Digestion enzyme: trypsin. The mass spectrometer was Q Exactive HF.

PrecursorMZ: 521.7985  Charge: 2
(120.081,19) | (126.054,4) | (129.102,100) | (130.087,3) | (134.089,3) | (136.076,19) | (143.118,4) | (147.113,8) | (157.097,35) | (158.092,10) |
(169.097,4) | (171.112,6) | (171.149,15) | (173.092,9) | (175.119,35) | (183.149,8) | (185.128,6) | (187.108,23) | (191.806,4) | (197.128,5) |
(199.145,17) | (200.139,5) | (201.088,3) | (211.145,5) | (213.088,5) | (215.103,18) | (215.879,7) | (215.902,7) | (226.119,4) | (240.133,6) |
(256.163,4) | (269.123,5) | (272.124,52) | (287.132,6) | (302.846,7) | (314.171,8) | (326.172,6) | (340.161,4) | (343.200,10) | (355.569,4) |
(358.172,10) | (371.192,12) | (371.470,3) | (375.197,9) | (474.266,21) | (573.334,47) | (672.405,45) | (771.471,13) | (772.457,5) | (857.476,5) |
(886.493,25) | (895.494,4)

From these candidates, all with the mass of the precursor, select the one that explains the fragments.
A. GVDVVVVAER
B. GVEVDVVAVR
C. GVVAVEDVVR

Answer: A, GVDVVVVAER. b and y ions matched: 10 for A, 3 for B and 4 for C.

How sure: firm, 99%
Fragment matches: 175.119 -> y1; 375.197 -> y3; 474.266 -> y4; 573.334 -> y5; 672.405 -> y6; 771.471 -> y7; 886.493 -> y8; 157.097 -> b2; 272.124 -> b3; 371.192 -> b4; 158.092 -> y1-NH3; 287.132 -> y2-NH3; 358.172 -> y3-NH3; 129.102 -> a2; 343.200 -> a4; 143.118 -> internal VA-CO; 171.112 -> internal VA; 171.149 -> internal VV-CO; 173.092 -> internal AE-CO; 187.108 -> internal VD-CO; 199.145 -> internal VV; 201.088 -> internal AE; 215.103 -> internal VD; 314.171 -> internal VDV